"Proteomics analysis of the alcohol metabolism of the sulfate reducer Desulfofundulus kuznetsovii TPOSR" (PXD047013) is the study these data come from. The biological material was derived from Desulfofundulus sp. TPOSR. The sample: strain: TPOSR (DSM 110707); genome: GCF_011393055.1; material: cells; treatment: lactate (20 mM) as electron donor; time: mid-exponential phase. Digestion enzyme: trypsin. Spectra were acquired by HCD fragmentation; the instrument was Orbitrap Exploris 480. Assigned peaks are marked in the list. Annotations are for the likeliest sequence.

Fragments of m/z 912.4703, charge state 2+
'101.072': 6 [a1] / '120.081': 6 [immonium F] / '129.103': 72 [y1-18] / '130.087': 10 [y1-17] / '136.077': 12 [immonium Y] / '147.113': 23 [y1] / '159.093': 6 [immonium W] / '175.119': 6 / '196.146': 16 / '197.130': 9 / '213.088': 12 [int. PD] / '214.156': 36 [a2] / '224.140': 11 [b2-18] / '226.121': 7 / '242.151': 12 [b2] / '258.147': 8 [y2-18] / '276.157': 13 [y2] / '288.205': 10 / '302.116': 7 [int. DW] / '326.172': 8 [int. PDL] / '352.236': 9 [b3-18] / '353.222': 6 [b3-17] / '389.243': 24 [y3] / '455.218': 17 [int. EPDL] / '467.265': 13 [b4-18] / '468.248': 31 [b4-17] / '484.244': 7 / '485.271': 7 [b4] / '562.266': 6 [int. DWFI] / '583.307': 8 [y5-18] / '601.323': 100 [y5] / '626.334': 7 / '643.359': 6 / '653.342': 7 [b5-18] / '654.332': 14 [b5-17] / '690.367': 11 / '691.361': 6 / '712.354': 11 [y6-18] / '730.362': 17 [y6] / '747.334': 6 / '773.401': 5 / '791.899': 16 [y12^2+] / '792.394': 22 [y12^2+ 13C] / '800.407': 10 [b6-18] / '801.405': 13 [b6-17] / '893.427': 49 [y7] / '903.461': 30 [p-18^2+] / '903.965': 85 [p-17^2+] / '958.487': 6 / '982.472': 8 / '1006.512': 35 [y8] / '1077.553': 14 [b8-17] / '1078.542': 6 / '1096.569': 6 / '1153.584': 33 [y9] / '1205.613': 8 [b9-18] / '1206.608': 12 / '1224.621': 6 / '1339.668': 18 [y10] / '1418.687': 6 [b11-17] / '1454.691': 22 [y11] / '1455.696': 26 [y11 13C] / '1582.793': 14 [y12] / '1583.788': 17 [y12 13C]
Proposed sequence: QIKDWFIYEPDLEK
Assignment confidence: firm
Mods: none
Calculated mass: 1822.9142 Da
Mass error: +6.5 ppm
Intensity explained: 87%
Backbone bonds with an ion: 11 of 13